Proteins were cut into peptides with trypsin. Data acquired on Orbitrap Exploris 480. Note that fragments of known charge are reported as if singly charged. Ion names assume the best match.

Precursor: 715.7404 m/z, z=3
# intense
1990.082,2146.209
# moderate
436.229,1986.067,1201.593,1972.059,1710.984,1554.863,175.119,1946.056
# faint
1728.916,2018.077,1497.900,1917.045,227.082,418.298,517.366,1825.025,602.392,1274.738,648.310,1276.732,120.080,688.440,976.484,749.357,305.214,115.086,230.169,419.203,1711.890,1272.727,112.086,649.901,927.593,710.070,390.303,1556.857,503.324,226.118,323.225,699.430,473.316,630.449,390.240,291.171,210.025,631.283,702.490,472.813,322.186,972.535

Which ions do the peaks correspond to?
112.09  imm. R-NH3
120.08  imm. F
175.12  y(1)+
305.21  intact tag
322.19  y(2)+
390.30  a(1)+
418.30  b(1)+
419.20  y(3)-NH3+
436.23  y(3)+
472.81  b(6)++
473.32  b(6)++ M+1
517.37  b(2)+
630.45  b(3)+
631.28  y(5)-NH3+
648.31  y(5)+
710.07  precursor-NH3+++
749.36  y(6)+
927.59  b(6)-NH3+
976.48  y(9)+
1201.59  y(11)+
1497.90  b(12)+

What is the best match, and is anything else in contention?
(tmtpro)-IVLASRPQGAVTPDNFR, near certain

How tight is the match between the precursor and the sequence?
The computed m/z is 715.7415; the error is therefore -1.5 ppm.

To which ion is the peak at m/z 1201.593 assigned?
Peak at m/z 1201.593, assigned y(11)+: the last 11 residues (PQGAVTPDNFR), charge 1+.

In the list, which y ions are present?
y1, y2, y3, y5, y6, y9 and y11.

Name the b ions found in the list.
b1, b2, b3, b6 and b12.